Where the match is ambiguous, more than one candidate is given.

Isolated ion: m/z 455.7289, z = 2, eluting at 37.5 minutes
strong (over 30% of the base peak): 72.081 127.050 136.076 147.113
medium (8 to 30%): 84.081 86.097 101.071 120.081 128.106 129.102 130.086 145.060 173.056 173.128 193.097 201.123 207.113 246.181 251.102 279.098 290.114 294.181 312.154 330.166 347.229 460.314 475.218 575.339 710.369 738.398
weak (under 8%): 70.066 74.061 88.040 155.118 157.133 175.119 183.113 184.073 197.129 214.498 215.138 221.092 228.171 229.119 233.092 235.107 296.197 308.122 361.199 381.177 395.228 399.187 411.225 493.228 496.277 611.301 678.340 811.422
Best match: GDYDITVK, very strong, 99%
Chemical formula: C40H63N9O15
Precursor error: -1.2 ppm
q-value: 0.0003
Species: Dreissena polymorpha
Precursor neutral mass: 909.443 Da
Residues whose order the peaks leave open: G1-D2
Peak annotations: imm V (72.081) | imm T (74.061) | imm K-NH3 (84.081) | imm L/I (86.097) | imm D (88.040) | y1-H2O (129.102) | y1-NH3 (130.086) | imm Y (136.076) | a2 (145.060) | y1 (147.113) | b2 (173.056) | int TV-CO (173.128) | int TV-H2O (183.113) | int IT-H2O (197.129) | int TV (201.123) | int IT (215.138) | y2-H2O (228.171) | int DI (229.119) | y2 (246.181) | int DY-CO (251.102) | int DY (279.098) | a3 (308.122) | int DIT-H2O (312.154) | int DIT (330.166) | y3 (347.229) | y4 (460.314) | int YDIT (493.228) | y5 (575.339) | y6 (738.398)

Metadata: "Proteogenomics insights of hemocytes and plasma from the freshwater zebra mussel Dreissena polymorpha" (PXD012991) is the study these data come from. The sample derives from Dreissena polymorpha. Proteins were subjected to digestion with trypsin. Data were collected on Q Exactive.